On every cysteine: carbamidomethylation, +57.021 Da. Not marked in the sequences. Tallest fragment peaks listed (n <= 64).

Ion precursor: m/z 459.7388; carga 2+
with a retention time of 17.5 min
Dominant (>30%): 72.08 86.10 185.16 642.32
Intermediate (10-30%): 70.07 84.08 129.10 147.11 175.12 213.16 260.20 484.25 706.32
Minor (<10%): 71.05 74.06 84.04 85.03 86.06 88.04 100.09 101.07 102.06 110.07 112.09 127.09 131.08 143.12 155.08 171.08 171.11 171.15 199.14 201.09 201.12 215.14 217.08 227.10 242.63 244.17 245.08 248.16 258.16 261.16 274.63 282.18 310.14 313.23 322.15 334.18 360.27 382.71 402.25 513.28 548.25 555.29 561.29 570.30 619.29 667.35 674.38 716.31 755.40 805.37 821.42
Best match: VISAPEM(ox)R
Probability correct: 0.99
PTMs: oxidation on M7
Elemental formula: C38H67N11O13S
Calculated mass: 917.4641 Da
Precursor mass error: -1.1 ppm
Intensity explained: 72%
Cleavages seen: 5 of 7
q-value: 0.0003
Protein: Insulin like growth factor binding protein 5 (IGFBP5, A0A8C0P225)
Residues: 192-199
Protein's organism: Canis lupus
Observed mass: 917.463 Da
Labelled peaks: 175.12 [y1], 322.15 [y2], 548.25 [y4], 274.63 [y4²⁺], 619.29 [y5], 310.14 [y5²⁺], 706.32 [y6], 213.16 [b2], 258.16 [y2-CH4SO], 484.25 [y4-CH4SO], 242.63 [y4-CH4SO²⁺], 555.29 [y5-CH4SO], 642.32 [y6-CH4SO], 755.40 [y7-CH4SO], 282.18 [b3-H2O], 185.16 [a2], 201.12 [internal-IS], 227.10 [internal-PE], 70.07 [imm(P)], 72.08 [imm(V)], 84.04 [imm(E-H2O)], 86.10 [imm(L/I)], 102.06 [imm(E)], 112.09 [imm(R-NH3)]

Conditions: The origin of the sample is Canis lupus familiaris. Conditions of this sample: strain: adipose-derived mesenchymal stem cells; material: secretome (conditioned culture medium); health: healthy donor; medium: serum-free DMEM low glucose, 48 h; extract: TCA/deoxycholate protein precipitation, trypsin digest. Protein digestion was performed with trypsin. Mass spectrometer: Q Exactive Plus.